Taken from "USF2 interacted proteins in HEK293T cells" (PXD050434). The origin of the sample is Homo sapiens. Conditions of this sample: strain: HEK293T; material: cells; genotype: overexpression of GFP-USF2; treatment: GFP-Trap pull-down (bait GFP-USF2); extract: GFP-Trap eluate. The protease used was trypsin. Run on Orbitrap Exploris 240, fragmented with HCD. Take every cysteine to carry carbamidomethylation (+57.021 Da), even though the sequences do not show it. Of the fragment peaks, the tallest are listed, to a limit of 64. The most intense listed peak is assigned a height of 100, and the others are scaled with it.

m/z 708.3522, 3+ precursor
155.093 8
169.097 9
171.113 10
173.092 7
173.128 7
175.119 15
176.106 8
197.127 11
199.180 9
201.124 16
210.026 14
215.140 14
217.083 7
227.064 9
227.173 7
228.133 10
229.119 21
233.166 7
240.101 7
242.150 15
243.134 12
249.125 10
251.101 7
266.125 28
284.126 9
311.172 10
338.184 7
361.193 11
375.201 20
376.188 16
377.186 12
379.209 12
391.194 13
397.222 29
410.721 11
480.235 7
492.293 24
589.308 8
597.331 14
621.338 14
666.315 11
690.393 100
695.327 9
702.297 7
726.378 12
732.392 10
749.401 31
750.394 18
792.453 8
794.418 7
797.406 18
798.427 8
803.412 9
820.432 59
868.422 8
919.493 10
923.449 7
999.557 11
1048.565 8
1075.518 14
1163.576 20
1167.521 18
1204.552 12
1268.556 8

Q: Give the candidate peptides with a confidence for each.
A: HQILEQAVEDYAETVHQL, 99%

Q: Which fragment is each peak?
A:
171.11	internal-AV
173.13	internal-TV-CO
201.12	internal-TV
229.12	internal-VE
242.15	y2-H2O
243.13	y2-NH3
266.13	b2
311.17	b5^2
338.18	internal-TVH
361.19	b3-H2O
375.20	b6^2
379.21	b3
397.22	y3
410.72	b7^2
492.29	b4
597.33	y5
621.34	b5
726.38	y6
749.40	b6
797.41	y7
803.41	b7-NH3
820.43	b7
919.49	b8
923.45	b16-H2O^2
1075.52	y9
1163.58	b10
1204.55	y10

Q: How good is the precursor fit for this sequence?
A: The m/z calculates to 708.3516, so the error is +0.8 ppm.